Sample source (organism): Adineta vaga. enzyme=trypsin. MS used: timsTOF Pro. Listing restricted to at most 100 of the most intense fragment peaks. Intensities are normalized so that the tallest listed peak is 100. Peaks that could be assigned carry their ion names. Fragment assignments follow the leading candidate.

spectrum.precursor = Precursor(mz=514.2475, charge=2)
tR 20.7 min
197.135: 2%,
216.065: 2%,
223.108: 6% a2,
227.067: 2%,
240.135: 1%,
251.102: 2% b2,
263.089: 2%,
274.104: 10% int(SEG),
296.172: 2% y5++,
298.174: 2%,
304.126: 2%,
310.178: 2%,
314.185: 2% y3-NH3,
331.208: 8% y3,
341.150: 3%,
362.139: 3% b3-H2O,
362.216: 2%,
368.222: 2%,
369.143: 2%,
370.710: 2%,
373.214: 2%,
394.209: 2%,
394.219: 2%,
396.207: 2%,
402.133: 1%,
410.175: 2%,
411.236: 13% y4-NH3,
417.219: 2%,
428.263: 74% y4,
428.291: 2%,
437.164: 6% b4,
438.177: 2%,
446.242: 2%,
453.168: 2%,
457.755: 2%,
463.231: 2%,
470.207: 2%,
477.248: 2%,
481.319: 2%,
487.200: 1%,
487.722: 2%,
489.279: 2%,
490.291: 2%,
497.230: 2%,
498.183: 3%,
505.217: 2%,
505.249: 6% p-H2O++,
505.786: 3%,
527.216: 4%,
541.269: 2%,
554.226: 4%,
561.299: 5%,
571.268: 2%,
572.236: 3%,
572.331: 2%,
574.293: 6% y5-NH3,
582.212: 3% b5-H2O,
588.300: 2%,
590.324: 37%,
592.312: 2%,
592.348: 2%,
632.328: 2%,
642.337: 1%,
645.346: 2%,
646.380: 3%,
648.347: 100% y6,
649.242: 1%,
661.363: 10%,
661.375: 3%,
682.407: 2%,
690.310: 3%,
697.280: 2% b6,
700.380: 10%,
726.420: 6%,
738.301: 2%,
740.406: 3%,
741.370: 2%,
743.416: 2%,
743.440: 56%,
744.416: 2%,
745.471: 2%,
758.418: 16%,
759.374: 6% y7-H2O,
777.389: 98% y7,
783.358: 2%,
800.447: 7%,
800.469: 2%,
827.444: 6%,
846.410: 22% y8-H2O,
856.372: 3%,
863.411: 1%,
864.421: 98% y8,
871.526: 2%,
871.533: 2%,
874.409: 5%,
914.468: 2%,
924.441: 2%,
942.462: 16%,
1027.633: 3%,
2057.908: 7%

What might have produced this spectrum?
YSEGYPGVR, 0.99

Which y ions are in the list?
y3, y4, y5, y6, y7 and y8.

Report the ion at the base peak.
m/z 648.347: y6, the last 6 residues (GYPGVR), charge 1+.